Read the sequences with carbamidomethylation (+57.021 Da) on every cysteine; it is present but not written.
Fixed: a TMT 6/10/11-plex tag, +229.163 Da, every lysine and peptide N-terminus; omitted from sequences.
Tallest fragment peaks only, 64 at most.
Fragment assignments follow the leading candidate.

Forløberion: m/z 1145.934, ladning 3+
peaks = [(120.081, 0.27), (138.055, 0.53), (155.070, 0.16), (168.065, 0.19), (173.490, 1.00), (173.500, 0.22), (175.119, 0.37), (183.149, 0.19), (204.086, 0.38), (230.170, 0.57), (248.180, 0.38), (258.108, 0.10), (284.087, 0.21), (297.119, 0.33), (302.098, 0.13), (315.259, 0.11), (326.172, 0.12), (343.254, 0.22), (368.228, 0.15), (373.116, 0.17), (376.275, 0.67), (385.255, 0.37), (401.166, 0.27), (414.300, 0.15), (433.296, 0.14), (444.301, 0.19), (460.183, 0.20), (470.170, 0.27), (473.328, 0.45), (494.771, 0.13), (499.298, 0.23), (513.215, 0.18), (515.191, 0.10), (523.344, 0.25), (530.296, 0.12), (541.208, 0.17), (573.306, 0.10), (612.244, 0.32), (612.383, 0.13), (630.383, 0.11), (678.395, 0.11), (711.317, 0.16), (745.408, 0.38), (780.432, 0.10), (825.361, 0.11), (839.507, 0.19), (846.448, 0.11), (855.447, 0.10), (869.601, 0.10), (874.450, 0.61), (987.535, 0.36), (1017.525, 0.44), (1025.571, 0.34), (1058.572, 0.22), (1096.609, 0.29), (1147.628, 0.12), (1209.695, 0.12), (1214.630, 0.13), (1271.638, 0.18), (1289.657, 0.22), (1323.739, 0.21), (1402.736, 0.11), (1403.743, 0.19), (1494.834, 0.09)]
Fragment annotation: y1 = 175.12, tag ion = 230.17, DAA internal = 258.11, a1 = 315.26, b1 = 343.25, y3-NH3 = 368.23, PCD internal = 373.12, y3 = 385.26, b2 = 444.30, PPCD internal = 470.17, y4 = 499.30, PCDAA internal = 515.19, PPCDA internal = 541.21, PPCDAA internal = 612.24, y5 = 612.38, b3 = 630.38, b4 = 745.41, y7 = 839.51, b5 = 874.45, b6 = 987.54, y19^2 = 1017.53, y9 = 1025.57, b7 = 1058.57, y10 = 1096.61, y11 = 1209.70, b9-H2O = 1214.63, b10-H2O = 1271.64, b10 = 1289.66, y12 = 1323.74, b11 = 1402.74, b11 M+1 = 1403.74
Best hit: ITWDELASSGLPPCDAAVNLAGENILNPLR (99%)
Elemental formula: C148[13C]4H244N39[15N]O48S
Monoisotopic mass: 3434.7707 Da
Measured neutral mass: 3434.780 Da

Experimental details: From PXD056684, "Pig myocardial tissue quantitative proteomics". The material is from Sus scrofa domesticus. Recorded for this sample: strain: Large White; material: myocardial tissue. Proteins were subjected to digestion with trypsin. Fragment spectra were generated by HCD and measured on Orbitrap Fusion.